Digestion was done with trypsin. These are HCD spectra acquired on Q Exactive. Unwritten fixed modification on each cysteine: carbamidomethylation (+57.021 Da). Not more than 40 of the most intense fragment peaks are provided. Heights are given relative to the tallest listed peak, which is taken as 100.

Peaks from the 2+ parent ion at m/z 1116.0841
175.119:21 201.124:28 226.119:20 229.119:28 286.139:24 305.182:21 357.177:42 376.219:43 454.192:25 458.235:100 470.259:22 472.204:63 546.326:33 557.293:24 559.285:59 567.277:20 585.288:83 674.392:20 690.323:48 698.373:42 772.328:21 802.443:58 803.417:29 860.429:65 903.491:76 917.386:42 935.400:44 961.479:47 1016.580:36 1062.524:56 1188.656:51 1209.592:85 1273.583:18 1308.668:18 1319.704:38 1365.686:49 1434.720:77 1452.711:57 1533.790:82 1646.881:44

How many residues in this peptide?
Its length is 23 residues.

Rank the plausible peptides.
  DLGADIIVDMATLTGAQGIATGK - 0.99

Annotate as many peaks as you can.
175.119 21 unassigned
201.124 28 a2
226.119 20 unassigned
229.119 28 b2
286.139 24 b3
305.182 21 y3
357.177 42 b4
376.219 43 y4
454.192 25 b5-H2O
458.235 100 unassigned
470.259 22 unassigned
472.204 63 b5
546.326 33 y6
557.293 24 a6
559.285 59 unassigned
567.277 20 b6-H2O
585.288 83 b6
674.392 20 unassigned
690.323 48 unassigned
698.373 42 b7
772.328 21 unassigned
802.443 58 y9
803.417 29 unassigned
860.429 65 unassigned
903.491 76 y10
917.386 42 unassigned
935.400 44 unassigned
961.479 47 unassigned
1016.580 36 y11
1062.524 56 unassigned
1188.656 51 y13
1209.592 85 unassigned
1273.583 18 unassigned
1308.668 18 unassigned
1319.704 38 y14
1365.686 49 unassigned
1434.720 77 y15
1452.711 57 unassigned
1533.790 82 y16
1646.881 44 y17

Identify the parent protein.
Aminopeptidase-like 1 (Npepl1, A0A8I5Y6D5), residues 401 to 423.

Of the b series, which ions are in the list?
b2, b3, b4, b5, b6 and b7.